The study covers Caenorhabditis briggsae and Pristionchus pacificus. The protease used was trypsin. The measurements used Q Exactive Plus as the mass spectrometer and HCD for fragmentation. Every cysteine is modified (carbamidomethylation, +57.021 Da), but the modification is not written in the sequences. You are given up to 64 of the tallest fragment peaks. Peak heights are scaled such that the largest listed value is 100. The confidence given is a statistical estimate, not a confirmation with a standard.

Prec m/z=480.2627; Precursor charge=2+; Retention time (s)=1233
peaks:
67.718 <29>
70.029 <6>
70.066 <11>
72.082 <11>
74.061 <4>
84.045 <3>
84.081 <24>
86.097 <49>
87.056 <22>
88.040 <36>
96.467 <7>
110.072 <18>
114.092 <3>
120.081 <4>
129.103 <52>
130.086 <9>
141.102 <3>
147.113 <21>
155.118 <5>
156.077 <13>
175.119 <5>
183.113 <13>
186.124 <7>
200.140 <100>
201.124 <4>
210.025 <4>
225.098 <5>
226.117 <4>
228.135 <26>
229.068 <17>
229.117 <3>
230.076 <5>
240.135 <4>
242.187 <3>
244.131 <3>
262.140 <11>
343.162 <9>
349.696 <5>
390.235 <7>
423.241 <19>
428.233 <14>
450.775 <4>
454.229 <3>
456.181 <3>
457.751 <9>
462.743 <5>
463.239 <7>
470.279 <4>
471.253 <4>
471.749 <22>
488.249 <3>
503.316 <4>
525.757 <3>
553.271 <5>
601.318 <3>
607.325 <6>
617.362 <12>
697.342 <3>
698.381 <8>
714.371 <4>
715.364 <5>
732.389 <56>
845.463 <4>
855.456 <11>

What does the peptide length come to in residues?
Residue count: 8.

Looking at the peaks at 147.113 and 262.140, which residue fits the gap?
The gap equals 115.027 and corresponds to aspartate (D), which has a residue mass of 115.027.

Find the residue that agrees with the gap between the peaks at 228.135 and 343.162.
Here the gap is 115.027, a match for aspartate (D) with its residue mass of 115.027.

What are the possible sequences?
1. NLDNIKDK 99%

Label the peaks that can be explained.
147.113 is y1+, 262.140 is y2+, 390.235 is y3+, 503.316 is y4+, 617.362 is y5+, 732.389 is y6+, 423.241 is y7++, 228.135 is b2+, 343.162 is b3+, 698.381 is b6+, 349.696 is b6++, 129.103 is y1-H2O+, 130.086 is y1-NH3+, 244.131 is y2-H2O+, 715.364 is y6-NH3+, 87.056 is a1+, 200.140 is a2+, 471.253 is precursor-H2O++, 471.749 is precursor-NH3++, 201.124 is int. LD-CO, 229.117 is int. LD, 230.076 is int. DN, 242.187 is int. IK, 84.081 is immonium K-NH3, 86.097 is immonium L/I, 88.040 is immonium D